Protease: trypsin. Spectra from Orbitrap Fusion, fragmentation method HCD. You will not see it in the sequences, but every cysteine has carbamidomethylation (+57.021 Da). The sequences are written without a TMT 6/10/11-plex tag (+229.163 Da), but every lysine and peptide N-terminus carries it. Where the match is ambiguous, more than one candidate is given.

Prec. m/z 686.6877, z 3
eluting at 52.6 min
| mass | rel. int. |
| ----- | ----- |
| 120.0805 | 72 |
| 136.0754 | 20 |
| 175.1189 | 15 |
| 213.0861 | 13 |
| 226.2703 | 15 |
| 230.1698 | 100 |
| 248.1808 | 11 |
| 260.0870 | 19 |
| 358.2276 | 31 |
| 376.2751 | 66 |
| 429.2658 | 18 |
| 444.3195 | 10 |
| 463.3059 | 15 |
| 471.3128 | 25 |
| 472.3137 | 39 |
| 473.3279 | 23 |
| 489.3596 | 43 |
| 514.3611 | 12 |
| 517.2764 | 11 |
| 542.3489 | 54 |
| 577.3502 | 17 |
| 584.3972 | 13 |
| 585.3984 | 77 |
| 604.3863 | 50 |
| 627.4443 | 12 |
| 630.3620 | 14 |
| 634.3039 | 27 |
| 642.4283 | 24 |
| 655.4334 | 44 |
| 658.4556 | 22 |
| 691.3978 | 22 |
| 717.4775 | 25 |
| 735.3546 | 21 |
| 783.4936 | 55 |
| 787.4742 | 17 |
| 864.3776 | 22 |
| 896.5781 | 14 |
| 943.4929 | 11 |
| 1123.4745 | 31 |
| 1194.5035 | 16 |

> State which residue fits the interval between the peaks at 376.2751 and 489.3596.
gap=113.0845; residue=leucine or isoleucine (L/I); residue mass=113.0841

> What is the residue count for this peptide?
Residue count: 15.

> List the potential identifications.
SMGETESGDAFLDLK
Confidence: 99%

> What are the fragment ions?
imm(F)	120.0805
whole tag	230.1698
internal SGD	260.0870
y1	376.2751
y2	489.3596
y3	604.3863
b4	634.3039
b5	735.3546
b9	1123.4745
b10	1194.5035

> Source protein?
Eukaryotic translation initiation factor 4E transporter (EIF4ENIF1, Q9NRA8), residues 5 to 19.

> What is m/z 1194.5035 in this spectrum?
Peak m/z 1194.5035 -> b10: the first 10 residues (SMGETESGDA), charge 1+.

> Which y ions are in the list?
y1, y2 and y3.